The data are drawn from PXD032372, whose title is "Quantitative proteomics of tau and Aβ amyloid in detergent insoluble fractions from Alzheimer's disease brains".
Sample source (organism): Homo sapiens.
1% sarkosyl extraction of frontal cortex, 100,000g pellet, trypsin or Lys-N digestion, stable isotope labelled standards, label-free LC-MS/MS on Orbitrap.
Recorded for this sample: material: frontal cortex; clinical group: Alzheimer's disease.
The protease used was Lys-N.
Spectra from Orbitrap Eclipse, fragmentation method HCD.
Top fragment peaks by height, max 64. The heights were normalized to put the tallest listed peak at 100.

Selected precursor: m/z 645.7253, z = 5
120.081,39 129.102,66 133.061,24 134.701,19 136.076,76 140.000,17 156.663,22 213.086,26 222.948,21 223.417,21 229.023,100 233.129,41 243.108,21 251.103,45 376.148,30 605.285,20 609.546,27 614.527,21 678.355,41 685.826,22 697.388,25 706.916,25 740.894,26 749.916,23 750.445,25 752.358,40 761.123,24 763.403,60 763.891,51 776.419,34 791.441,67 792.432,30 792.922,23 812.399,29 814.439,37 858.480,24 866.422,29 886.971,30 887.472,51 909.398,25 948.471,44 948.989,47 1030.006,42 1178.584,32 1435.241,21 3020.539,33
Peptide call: KHSLPDLPYDYGALEPHINAQIMQLHHS [90%]
Modified residues: none
Formula: C145H218N40O42S
Calculated monoisotopic mass: 3223.5873 Da
Mass error: +0.9 ppm
Bonds covered: 8 of 27
Order not shown by the fragments: K1-D6, P8-D10, G12-E15, P16-I18, N19-I22, M23-H26, H27-S28
Fragment ions: 136.08 is imm Y, 243.11 is y2, 376.15 is int PYD, 678.36 is b6, 752.36 is y6, 763.40 is y13²⁺, 791.44 is b7, 948.47 is y17²⁺, 1030.01 is y18²⁺, 1178.58 is y10